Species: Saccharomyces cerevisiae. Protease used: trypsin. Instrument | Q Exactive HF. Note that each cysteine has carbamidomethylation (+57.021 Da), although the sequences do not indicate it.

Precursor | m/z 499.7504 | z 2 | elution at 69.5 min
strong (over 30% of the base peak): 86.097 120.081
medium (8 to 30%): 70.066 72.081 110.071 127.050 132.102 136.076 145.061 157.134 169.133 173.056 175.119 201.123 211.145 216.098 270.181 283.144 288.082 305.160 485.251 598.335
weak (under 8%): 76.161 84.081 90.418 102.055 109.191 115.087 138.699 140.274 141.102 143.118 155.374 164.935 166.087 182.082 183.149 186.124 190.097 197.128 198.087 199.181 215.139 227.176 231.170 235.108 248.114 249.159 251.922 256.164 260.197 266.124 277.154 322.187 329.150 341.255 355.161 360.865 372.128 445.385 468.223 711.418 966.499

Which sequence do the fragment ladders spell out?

The precursor sits at m/z 499.7504 with charge 2+, so the neutral mass is 997.486 Da.

y series, reading in from the C-terminus, initial value water plus a proton (19.018):
y1 175.119: +156.101 = R
y2 322.187: +147.068 = F
y3 485.251: +163.064 = Y
y4 598.335: +113.084 = L/I
y5 711.418: +113.083 = L/I
Delta mass, final y ion to intact peptide (MH+): 287.08 = an unresolved gap

b fragments, read from the N-terminus, starting with one proton (1.007):
b2 173.056: +172.049 = a gap that could be D + G
b3 288.082: +115.026 = D

Combined: {172.049}DLLYFR. These steps give only the mass of each gap. Mass does not tell L from I, so L stands for either.

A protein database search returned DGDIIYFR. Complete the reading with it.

Gap 172.049 -> DG (172.048)
The peptide's calculated mass is 997.487 Da.

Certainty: very strong, 99%
Fragment assignments:
ion	m/z
y1	175.119
y2	322.187
y3	485.251
y4	598.335
y5	711.418
b2	173.056
b3	288.082
y2-NH3	305.160
y3-NH3	468.223
a2	145.061
internal II-CO	199.181
internal II	227.176
internal IY-CO	249.159
internal IY	277.154
imm(L/I)	86.097
imm(F)	120.081
imm(Y)	136.076